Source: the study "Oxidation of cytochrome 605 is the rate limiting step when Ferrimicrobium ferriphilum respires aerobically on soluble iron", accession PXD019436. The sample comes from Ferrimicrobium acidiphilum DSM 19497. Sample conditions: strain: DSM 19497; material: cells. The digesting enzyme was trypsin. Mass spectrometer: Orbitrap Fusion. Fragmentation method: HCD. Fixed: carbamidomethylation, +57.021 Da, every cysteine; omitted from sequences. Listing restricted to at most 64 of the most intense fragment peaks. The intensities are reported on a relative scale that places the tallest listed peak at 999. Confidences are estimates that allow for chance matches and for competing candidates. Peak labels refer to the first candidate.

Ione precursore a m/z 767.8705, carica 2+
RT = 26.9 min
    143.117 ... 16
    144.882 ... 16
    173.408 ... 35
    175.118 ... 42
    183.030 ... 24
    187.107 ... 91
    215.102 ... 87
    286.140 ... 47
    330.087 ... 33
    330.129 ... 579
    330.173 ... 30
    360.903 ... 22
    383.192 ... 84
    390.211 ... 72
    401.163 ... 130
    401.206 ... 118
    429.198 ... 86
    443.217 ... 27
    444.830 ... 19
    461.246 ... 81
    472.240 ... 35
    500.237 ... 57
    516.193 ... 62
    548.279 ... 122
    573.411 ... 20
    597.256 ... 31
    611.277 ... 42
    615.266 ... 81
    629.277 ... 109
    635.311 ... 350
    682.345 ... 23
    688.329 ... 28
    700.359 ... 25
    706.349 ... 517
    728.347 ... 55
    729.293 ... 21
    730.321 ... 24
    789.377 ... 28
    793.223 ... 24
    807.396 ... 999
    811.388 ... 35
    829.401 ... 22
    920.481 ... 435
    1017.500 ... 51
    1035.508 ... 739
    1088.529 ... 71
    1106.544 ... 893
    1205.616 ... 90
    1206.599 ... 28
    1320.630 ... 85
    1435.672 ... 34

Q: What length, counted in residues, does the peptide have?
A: Residue count: 15.

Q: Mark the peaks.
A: 175.12 y1+ +R, 390.21 y3+ +SQ, 461.25 y4+ +A, 548.28 y5+ +S, 635.31 y6+ +S, 706.35 y7+ +A, 807.40 y8+ +T, 920.48 y9+ +L, 1035.51 y10+ +N[Deamidated], 1106.54 y11+ +A, 1205.62 y12+ +V, 1320.63 y13+ +D, 1435.67 y14+ +D, 215.10 b2+ +VD, 330.13 b3+ +D, 429.20 b4+ +V, 500.24 b5+ +A, 615.27 b6+ +N[Deamidated], 728.35 b7+ +L, 829.40 b8+ +T, 688.33 y7-H2O+, 789.38 y8-H2O+, 1017.50 y10-H2O+, 1088.53 y11-H2O+, 597.26 b6-H2O+, 811.39 b8-H2O+, 187.11 a2+, 401.21 a4+, 472.24 a5+, 286.14 int DVA

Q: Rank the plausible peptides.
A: VDDVAN[Deamidated]LTASSASQR (confidence 0.99)